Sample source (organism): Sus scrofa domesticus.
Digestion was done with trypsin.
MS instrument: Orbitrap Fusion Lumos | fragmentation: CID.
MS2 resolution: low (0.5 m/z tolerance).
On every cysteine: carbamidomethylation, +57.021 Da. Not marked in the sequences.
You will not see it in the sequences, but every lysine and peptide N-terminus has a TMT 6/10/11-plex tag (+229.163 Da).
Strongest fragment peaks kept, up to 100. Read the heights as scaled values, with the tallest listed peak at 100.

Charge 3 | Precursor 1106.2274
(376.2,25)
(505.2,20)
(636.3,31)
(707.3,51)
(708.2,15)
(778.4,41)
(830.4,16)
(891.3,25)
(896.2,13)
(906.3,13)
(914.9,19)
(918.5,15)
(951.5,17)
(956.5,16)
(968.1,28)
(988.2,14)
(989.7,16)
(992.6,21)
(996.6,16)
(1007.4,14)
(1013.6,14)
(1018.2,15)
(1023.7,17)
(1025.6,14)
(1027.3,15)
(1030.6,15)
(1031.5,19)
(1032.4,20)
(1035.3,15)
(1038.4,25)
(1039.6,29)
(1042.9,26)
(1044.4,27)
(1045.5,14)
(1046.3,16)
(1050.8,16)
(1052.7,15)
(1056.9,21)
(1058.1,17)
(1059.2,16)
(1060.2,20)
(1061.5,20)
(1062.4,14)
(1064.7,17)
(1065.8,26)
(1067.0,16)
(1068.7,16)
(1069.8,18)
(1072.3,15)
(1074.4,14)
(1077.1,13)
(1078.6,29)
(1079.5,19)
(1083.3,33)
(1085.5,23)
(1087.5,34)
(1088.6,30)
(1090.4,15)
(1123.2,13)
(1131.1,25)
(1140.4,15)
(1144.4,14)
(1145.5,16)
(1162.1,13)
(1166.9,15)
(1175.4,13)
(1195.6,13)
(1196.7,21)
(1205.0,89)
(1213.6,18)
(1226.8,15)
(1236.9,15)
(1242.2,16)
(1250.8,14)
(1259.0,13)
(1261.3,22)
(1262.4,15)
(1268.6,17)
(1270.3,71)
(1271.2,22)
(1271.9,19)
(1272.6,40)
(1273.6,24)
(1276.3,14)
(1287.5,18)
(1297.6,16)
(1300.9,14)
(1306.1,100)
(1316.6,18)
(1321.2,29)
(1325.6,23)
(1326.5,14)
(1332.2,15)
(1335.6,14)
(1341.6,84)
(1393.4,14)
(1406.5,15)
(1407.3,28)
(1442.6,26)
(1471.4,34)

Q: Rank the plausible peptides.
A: DSVDLASNLQGLEQEYGETFLAAMEK [firm]

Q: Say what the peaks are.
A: {"y1": 376.2, "y2": 505.2, "y3": 636.3, "y4": 707.3, "y4 isotope": 708.2, "y5": 778.4, "b6": 830.4, "b15 2+": 914.9, "b16 2+": 996.6, "b8": 1031.5, "y17 2+": 1087.5, "b20 2+": 1213.6, "y9": 1268.6, "b21 2+": 1270.3, "b10": 1272.6, "b10 isotope": 1273.6, "b22 2+": 1306.1, "y10": 1325.6, "y10 isotope": 1326.5, "b23 2+": 1341.6, "b12": 1442.6, "b25 2+": 1471.4}

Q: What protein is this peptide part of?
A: TERF1 interacting nuclear factor 2 (TINF2, A0A8D1Q7L5), residues 124 to 149 (shared; other genes: 1).

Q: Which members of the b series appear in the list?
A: b6, b8, b10, b12, b15, b16, b20, b21, b22, b23 and b25.

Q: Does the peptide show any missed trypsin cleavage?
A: Count: 0.

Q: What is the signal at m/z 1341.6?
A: Ion: b23 2+. m/z: 1341.6. Corresponds to the first 23 residues (DSVDLASNLQGLEQEYGETFLAA), charge 2+.